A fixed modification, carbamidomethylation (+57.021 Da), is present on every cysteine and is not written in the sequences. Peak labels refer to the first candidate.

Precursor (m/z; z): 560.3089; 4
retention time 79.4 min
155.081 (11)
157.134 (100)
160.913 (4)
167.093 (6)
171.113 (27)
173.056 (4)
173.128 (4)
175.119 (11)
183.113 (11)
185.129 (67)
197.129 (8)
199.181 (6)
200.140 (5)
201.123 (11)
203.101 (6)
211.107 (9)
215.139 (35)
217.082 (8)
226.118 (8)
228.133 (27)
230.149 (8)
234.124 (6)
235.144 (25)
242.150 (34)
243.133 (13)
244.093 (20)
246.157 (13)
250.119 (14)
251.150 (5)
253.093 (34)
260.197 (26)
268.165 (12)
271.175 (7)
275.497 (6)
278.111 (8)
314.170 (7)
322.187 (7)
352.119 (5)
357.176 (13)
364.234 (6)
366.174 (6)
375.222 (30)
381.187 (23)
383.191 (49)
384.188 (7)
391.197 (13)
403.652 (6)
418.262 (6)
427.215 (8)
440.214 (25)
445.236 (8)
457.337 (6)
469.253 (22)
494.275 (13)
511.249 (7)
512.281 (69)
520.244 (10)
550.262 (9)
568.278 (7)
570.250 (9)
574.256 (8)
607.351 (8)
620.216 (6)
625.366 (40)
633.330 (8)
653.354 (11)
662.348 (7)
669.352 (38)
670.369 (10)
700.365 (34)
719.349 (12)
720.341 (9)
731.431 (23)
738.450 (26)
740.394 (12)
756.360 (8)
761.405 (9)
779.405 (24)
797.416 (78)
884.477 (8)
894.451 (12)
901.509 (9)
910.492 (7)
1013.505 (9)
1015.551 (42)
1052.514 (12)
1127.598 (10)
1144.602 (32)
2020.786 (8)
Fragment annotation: 797.416: b9, 512.281: y4, 383.191: int PGLD, 1015.551: y8, 625.366: y5, 669.352: b7, 242.150: int AGI, 1144.602: y9, 375.222: y3, 260.197: y2, 738.450: y6, 440.214: int PGLDG, 779.405: b9-H2O, 381.187: int HDK, 244.093: int DGA, 494.275: y4-H2O, 391.197: int NYL, 357.176: int LEN, 268.165: int PGL, 740.394: b8, 670.369: y19^3+, 520.244: int LENY, 901.509: y7, 607.351: y5-H2O, 230.149: b2, 884.477: y7-NH3, 910.492: b10, 384.188: int PGLD isotope, 511.249: int PGLDGA, 314.170: int ALE, 366.174: int LHD, 364.234: int LLH
Peptide: KTPGLDGAGIALENYLLHDKI (firm)
Modified residues: none
Error: +0.4 ppm
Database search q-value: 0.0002
Source protein: Glucokinase (glk, O25731)
Species: Helicobacter pylori
Stretches of unproven order: K1-T2, P3-G7, A11-L12, K20-I21

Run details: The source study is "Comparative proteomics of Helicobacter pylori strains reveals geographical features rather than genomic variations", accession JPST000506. Experimental condition: organism: Helicobacter pylori. Digestion enzyme: trypsin.